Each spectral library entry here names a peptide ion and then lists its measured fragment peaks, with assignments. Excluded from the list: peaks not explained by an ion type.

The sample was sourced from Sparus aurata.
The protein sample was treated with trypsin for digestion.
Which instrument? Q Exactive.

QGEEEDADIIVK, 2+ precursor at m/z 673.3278
- 101.071=41 <a1>
- 102.055=76 <immonium E>
- 129.102=57 <y1-H2O>
- 130.086=44 <y1-NH3>
- 147.112=100 <y1>
- 158.091=9 <a2>
- 159.075=7 <internal GE-CO>
- 168.076=17 <b2-H2O>
- 169.060=35 <b2-NH3>
- 185.164=6 <internal IV-CO>
- 186.086=23 <b2>
- 187.070=12 <internal GE>
- 201.122=9 <internal DI-CO>
- 213.158=6 <internal IV>
- 228.169=8 <y2-H2O>
- 229.117=7 <internal DI>
- 231.096=8 <internal EE-CO>
- 241.080=57 <internal EE-H2O>
- 246.180=70 <y2>
- 259.091=28 <internal EE>
- 297.117=12 <b3-H2O>
- 298.102=51 <b3-NH3>
- 300.153=10 <internal ADI>
- 302.096=15 <internal DAD>
- 315.128=19 <b3>
- 359.263=37 <y3>
- 413.238=6 <internal ADII>
- 415.180=22 <internal DADI>
- 426.158=9 <b4-H2O>
- 427.142=17 <b4-NH3>
- 431.138=8 <internal EDAD>
- 472.346=30 <y4>
- 556.182=8 <b5-NH3>
- 587.372=17 <y5>
- 658.409=28 <y6>
- 664.319=60 <precursor-H2O²⁺>
- 670.227=8 <b6-H2O>
- 671.212=10 <b6-NH3>
- 773.435=53 <y7>
- 856.289=36 <b8-H2O>
- 874.297=7 <b8>
- 884.465=10 <y8-H2O>
- 902.477=34 <y8>
- 969.373=30 <b9-H2O>
- 1013.513=8 <y9-H2O>
- 1031.518=20 <y9>
- 1082.455=21 <b10-H2O>
- 1160.561=9 <y10>
- 1181.529=6 <b11-H2O>
- 1182.525=6 <b11-H2O iso1>
- 1217.582=9 <y11>
Assignment confidence: 0.99